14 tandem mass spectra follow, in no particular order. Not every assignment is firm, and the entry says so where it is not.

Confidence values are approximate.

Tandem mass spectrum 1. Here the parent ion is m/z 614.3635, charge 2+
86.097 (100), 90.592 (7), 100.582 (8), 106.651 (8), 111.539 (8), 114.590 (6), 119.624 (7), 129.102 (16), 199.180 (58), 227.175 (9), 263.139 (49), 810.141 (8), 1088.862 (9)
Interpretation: LLEEIAELVAK
Posterior probability: 0.60
Alternatives: none
Peak identities: [(86.097, "imm. L/I"), (129.102, "y1-H2O"), (199.180, "a2"), (227.175, "b2")]

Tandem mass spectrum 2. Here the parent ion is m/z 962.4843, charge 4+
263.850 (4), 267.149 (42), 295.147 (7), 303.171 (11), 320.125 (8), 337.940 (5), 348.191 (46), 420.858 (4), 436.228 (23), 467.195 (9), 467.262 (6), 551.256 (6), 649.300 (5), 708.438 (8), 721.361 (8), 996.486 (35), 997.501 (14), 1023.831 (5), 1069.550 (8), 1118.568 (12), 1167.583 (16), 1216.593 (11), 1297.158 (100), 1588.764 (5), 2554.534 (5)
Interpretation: SLFFGDLSQMKPGTAEGFTEIRLPLDGFAGIDNFR
Posterior probability: 0.60
Alternatives: none
Peak identities: [(320.125, "int. FGD"), (348.191, "b3"), (436.228, "y3"), (467.195, "int. FFGD"), (551.256, "y4"), (649.300, "b6-H2O"), (721.361, "y6"), (996.486, "y9"), (1069.550, "y19²⁺"), (1297.158, "y24²⁺")]

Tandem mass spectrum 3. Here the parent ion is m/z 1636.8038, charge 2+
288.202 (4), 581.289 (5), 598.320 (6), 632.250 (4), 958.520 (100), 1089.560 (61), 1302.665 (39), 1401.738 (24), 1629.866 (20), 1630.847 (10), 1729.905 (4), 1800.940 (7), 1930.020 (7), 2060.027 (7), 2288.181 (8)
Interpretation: QLVEQC(cam)DLTQEEAVEVVNVMPTTLEELR
Posterior probability: 0.90
Alternatives: none
Peak identities: [(288.202, "y2"), (581.289, "b5-NH3"), (598.320, "b5"), (958.520, "y8"), (1089.560, "y9"), (1302.665, "y11"), (1401.738, "y12"), (1629.866, "y14")]

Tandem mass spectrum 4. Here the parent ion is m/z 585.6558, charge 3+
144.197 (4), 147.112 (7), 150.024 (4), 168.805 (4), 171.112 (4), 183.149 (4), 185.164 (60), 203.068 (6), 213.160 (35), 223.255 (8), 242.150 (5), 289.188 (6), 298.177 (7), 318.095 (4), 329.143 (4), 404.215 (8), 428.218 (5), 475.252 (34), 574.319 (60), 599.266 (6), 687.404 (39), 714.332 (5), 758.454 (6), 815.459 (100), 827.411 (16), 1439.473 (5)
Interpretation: LVSDDSPLLGAIVADAAK
Posterior probability: 0.99
Alternatives: none
Peak identities: [(147.112, "y1"), (171.112, "int. LG"), (185.164, "a2"), (203.068, "int. SD"), (213.160, "b2"), (242.150, "int. LGA"), (289.188, "y3"), (298.177, "int. SPL"), (318.095, "int. SDD"), (329.143, "int. ADAA"), (404.215, "y4"), (475.252, "y5"), (574.319, "y6"), (599.266, "b6-H2O"), (687.404, "y7"), (714.332, "b7"), (815.459, "y9"), (827.411, "b8")]

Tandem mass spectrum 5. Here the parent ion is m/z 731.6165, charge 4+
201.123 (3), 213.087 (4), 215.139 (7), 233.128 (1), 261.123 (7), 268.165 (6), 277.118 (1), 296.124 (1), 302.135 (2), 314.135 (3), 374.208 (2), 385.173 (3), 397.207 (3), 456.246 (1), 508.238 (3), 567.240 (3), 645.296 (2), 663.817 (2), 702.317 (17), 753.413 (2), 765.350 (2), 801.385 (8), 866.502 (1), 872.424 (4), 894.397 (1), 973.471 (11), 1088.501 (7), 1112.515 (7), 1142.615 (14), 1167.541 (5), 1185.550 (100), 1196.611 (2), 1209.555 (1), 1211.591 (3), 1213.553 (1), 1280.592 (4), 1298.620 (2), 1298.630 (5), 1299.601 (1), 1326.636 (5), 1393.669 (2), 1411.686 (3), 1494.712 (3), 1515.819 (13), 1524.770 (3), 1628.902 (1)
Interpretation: LTAFELQHDGVDVSLIPDTAVGHMMAR
Posterior probability: 0.90
Alternatives: none
Peak identities: [(201.123, "int. SL"), (213.087, "int. PD"), (215.139, "b2"), (268.165, "b3-H2O"), (277.118, "int. FE"), (296.124, "int. PDT-H2O"), (302.135, "int. DVS"), (314.135, "int. PDT"), (385.173, "int. PDTA"), (508.238, "y4"), (645.296, "y5"), (663.817, "b12²⁺"), (702.317, "y6"), (801.385, "y7"), (872.424, "y8"), (973.471, "y9"), (1088.501, "y10"), (1167.541, "y11-H2O"), (1185.550, "y11"), (1298.630, "y12"), (1326.636, "b12"), (1494.712, "b14-H2O")]

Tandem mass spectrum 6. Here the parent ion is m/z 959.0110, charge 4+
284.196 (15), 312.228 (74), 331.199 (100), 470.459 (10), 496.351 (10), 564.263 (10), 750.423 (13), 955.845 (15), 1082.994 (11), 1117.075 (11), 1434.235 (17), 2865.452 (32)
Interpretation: LVVIAEDVEPPEVVAHLPILC(cam)EERNASYIFVPSK
Posterior probability: 0.60
Alternatives: none
Peak identities: [(284.196, "int. VIA"), (312.228, "b3"), (331.199, "y3"), (496.351, "b5"), (955.845, "y25³⁺"), (2865.452, "y25")]

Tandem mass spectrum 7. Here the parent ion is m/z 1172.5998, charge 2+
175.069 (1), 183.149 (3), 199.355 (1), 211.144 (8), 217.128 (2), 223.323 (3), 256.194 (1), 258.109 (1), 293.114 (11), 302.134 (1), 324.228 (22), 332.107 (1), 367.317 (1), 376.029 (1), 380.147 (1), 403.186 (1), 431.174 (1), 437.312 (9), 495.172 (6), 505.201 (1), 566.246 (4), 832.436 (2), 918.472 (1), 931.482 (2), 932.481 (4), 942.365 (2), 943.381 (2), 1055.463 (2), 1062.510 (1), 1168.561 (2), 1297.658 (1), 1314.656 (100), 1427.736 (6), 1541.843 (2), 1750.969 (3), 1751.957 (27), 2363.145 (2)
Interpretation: YESDVPILIPGVNDDQTDLLK
Posterior probability: 0.90
Alternatives: none
Peak identities: [(183.149, "int. PI-CO"), (211.144, "int. PI"), (293.114, "b2"), (302.134, "int. SDV"), (324.228, "int. PIL"), (332.107, "int. ESD"), (380.147, "b3"), (437.312, "int. PILI"), (495.172, "b4"), (832.436, "y7"), (1314.656, "y12"), (1427.736, "y13"), (1750.969, "y16")]

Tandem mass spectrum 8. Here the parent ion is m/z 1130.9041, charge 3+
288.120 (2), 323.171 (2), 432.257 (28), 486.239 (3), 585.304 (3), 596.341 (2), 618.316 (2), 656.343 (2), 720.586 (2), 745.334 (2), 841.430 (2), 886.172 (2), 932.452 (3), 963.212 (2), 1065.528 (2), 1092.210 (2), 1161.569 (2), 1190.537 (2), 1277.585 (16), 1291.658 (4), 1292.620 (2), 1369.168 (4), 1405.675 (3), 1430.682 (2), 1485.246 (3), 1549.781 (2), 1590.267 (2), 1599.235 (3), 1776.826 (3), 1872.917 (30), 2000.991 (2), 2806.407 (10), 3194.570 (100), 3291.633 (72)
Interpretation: VPPQYAGQSYSVIKPAGELKSEEWQADGSLR
Posterior probability: 0.90
Alternatives: none
Peak identities: [(323.171, "int. PPQ"), (432.257, "y4"), (486.239, "int. PPQY"), (585.304, "b5"), (596.341, "int. PAGELK"), (618.316, "y6"), (656.343, "b6"), (841.430, "b8"), (932.452, "y8"), (1065.528, "y29³⁺"), (1190.537, "y10"), (1277.585, "y11"), (1405.675, "y12"), (1485.246, "y27²⁺"), (1872.917, "b18"), (2000.991, "y18"), (2806.407, "y26"), (3194.570, "y29"), (3291.633, "y30")]

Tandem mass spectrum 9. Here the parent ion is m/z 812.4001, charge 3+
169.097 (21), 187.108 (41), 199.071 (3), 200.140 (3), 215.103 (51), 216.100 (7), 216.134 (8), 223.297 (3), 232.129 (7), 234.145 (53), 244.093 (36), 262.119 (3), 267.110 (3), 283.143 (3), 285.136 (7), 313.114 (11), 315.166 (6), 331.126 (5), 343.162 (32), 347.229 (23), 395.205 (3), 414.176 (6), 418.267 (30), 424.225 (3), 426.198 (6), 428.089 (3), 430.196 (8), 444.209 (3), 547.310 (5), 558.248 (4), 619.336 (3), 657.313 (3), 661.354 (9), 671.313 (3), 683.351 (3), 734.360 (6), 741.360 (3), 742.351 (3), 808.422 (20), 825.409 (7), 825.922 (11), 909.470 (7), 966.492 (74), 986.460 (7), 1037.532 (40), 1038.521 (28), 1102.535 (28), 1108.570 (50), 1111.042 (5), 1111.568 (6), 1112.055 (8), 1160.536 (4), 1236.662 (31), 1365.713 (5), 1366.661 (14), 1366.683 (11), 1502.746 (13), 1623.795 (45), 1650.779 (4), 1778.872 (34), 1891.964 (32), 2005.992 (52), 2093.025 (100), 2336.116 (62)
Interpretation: VDQSNLEFHEKAAGTFNEALSK
Posterior probability: 0.99
Alternatives: none
Peak identities: [(187.108, "a2"), (200.140, "int. KA"), (215.103, "b2"), (216.100, "int. QS"), (216.134, "y2-H2O"), (234.145, "y2"), (244.093, "int. DQ"), (262.119, "int. FN"), (267.110, "int. HE"), (285.136, "int. FH"), (313.114, "int. DQS-H2O"), (315.166, "a3"), (331.126, "int. DQS"), (343.162, "b3"), (347.229, "y3"), (395.205, "int. HEK"), (414.176, "int. EFH"), (418.267, "y4"), (430.196, "b4"), (444.209, "int. SNLE"), (547.310, "y5"), (657.313, "b6"), (661.354, "y6"), (683.351, "y13²⁺"), (808.422, "y7"), (825.409, "y15²⁺"), (909.470, "y8"), (966.492, "y9"), (1037.532, "y10"), (1038.521, "y19-NH3²⁺"), (1102.535, "y20-NH3²⁺"), (1108.570, "y11"), (1111.042, "y20²⁺"), (1236.662, "y12"), (1365.713, "y13"), (1502.746, "y14"), (1778.872, "y16"), (1891.964, "y17"), (2005.992, "y18"), (2093.025, "y19"), (2336.116, "y21")]

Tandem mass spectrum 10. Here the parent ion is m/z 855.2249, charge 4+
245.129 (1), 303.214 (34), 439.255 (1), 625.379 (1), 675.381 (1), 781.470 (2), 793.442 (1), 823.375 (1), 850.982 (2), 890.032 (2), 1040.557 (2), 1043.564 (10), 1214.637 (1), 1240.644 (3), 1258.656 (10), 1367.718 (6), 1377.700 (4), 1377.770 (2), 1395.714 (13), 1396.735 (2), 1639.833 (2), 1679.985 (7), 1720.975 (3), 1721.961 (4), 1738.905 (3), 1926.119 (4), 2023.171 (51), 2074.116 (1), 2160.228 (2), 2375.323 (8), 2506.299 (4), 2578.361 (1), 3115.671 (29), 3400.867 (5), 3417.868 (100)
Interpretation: ILLDASALVPEILPEIASTNTVVTPHAGEYKR
Posterior probability: 0.40
Alternatives: none
Peak identities: [(303.214, "y2"), (439.255, "int. LVPE"), (1367.718, "y25²⁺"), (3115.671, "b30"), (3417.868, "prec")]

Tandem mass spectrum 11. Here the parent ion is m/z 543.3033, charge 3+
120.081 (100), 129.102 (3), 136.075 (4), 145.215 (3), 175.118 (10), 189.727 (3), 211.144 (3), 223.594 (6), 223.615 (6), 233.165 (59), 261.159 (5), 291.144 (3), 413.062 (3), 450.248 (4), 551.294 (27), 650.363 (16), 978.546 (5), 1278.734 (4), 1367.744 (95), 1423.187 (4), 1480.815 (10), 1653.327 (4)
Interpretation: FIGDRLYLVTFQR
Posterior probability: 0.99
Alternatives: none
Peak identities: [(120.081, "imm. F"), (136.075, "imm. Y"), (175.118, "y1"), (233.165, "a2"), (261.159, "b2"), (450.248, "y3"), (551.294, "y4"), (650.363, "y5"), (978.546, "b8"), (1367.744, "y11"), (1480.815, "y12")]

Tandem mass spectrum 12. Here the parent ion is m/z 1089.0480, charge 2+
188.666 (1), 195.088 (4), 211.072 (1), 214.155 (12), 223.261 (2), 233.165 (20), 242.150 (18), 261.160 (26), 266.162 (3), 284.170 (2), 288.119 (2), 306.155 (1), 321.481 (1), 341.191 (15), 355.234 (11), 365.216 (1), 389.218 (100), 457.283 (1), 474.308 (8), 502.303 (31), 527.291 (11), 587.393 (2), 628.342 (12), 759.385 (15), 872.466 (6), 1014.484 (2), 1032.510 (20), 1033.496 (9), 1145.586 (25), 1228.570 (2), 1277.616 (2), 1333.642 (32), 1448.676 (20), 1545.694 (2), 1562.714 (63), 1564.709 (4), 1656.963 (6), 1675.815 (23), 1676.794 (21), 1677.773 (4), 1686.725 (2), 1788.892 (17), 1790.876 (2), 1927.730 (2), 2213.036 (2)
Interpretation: FLQILNDGMLC(cam)LMTSVGHK
Posterior probability: 0.99
Alternatives: none
Peak identities: [(195.088, "int. GH"), (214.155, "int. LQ-CO"), (233.165, "a2"), (242.150, "int. LQ"), (261.160, "b2"), (266.162, "y2-H2O"), (284.170, "y2"), (341.191, "y3"), (355.234, "int. LQI"), (389.218, "b3"), (474.308, "a4"), (502.303, "b4"), (527.291, "y5"), (628.342, "y6"), (759.385, "y7"), (872.466, "y8"), (1014.484, "y9-H2O"), (1032.510, "b9"), (1145.586, "b10"), (1333.642, "y12"), (1448.676, "y13"), (1545.694, "y14-NH3"), (1562.714, "y14"), (1675.815, "y15"), (1788.892, "y16")]

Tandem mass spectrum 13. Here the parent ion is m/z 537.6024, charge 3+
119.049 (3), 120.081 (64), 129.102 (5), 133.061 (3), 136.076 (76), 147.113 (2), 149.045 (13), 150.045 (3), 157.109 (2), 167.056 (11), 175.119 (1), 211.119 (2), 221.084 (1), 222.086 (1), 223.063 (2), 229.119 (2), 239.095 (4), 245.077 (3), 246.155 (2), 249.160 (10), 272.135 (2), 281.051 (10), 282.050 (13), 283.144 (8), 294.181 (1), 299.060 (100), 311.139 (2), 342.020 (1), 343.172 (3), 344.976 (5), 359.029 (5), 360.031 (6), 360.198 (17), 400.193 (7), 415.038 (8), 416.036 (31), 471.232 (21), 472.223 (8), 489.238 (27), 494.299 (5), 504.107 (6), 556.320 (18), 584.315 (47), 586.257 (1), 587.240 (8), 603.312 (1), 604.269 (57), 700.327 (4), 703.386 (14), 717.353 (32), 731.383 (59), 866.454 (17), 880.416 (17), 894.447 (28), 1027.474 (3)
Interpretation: RNEAIFYIDEARN
Posterior probability: 0.99
Alternatives: none
Peak identities: [(120.081, "imm. F"), (133.061, "y1"), (136.076, "imm. Y"), (229.119, "int. ID"), (245.077, "int. DE"), (272.135, "y2-NH3"), (283.144, "int. FY-CO"), (311.139, "int. FY"), (343.172, "y3-NH3"), (360.198, "y3"), (400.193, "b3"), (471.232, "b4"), (489.238, "y4"), (556.320, "a5"), (584.315, "b5"), (586.257, "y5-H2O"), (587.240, "y5-NH3"), (604.269, "y5"), (700.327, "y6-NH3"), (703.386, "a6"), (717.353, "y6"), (731.383, "b6"), (866.454, "a7"), (880.416, "y7"), (894.447, "b7")]

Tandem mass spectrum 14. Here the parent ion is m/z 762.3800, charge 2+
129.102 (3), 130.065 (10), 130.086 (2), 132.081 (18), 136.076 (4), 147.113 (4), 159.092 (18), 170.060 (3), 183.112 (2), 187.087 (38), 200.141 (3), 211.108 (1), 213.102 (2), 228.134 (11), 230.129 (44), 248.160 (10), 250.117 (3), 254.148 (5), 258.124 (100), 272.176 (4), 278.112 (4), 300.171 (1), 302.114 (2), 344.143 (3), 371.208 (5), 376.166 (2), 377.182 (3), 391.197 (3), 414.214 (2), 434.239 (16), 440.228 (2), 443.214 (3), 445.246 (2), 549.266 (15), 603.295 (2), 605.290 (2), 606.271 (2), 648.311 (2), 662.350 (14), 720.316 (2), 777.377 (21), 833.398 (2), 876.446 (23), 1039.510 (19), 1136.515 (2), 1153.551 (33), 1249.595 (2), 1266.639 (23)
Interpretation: AWLNYVDLDWTK
Posterior probability: 0.99
Alternatives: none
Peak identities: [(129.102, "y1-H2O"), (130.086, "y1-NH3"), (136.076, "imm. Y"), (147.113, "y1"), (159.092, "imm. W"), (200.141, "int. LN-CO"), (228.134, "int. LN"), (230.129, "a2"), (248.160, "y2"), (250.117, "int. NY-CO"), (258.124, "b2"), (272.176, "int. WL-CO"), (278.112, "int. NY"), (300.171, "int. WL"), (302.114, "int. DW"), (344.143, "int. DLD"), (371.208, "b3"), (377.182, "int. NYV"), (391.197, "int. LNY"), (414.214, "int. WLN"), (434.239, "y3"), (443.214, "int. VDLD"), (549.266, "y4"), (648.311, "b5"), (662.350, "y5"), (777.377, "y6"), (876.446, "y7"), (1039.510, "y8"), (1136.515, "y9-NH3"), (1153.551, "y9"), (1266.639, "y10")]

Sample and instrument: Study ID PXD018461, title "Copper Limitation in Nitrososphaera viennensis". Organism: Nitrososphaera viennensis EN76. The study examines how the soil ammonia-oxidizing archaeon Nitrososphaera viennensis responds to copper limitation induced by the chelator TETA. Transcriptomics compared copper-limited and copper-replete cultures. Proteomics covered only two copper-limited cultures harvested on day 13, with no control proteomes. Proteolysis was carried out with trypsin. The instrument used was Q Exactive Plus. Peaks come from MaxQuant's processed lists, in which most multiply charged fragments are given as 1+.